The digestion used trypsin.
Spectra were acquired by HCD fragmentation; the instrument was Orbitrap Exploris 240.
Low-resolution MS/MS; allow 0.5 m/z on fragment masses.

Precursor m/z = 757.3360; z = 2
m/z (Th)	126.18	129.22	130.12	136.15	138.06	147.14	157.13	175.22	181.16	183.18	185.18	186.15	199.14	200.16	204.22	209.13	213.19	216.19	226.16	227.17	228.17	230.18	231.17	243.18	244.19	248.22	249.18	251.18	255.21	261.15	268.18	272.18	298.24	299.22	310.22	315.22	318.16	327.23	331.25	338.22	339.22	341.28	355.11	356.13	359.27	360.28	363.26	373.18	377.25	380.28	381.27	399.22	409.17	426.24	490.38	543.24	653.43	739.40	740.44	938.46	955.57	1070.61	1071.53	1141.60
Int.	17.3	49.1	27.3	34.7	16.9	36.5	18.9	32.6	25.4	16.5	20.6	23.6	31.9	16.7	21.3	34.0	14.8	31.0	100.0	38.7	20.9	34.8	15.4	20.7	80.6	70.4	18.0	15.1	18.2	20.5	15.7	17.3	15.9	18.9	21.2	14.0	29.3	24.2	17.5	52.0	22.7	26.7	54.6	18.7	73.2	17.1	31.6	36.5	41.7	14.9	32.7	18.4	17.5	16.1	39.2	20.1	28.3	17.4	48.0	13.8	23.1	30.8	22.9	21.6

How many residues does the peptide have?
13 residues.

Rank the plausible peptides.
ENEADNTSYLETK
Certainty: 99%

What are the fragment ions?
226.16 is b2-H2O | 244.19 is b2 | 359.27 is y3-H2O | 248.22 is y2 | 355.11 is b3-H2O | 129.22 is y1-H2O | 740.44 is y6 | 377.25 is y3 | 490.38 is y4 | 373.18 is b3 | 147.14 is y1 | 136.15 is Imm-Y | 216.19 is a2 | 1070.61 is y9 | 653.43 is y5 | 955.57 is y8 | 1071.53 is y9 isotope | 1141.60 is y10 | 360.28 is y3-H2O isotope | 426.24 is b4-H2O | 938.46 is y8-NH3

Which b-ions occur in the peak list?
b2 and b3.

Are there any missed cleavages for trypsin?
None.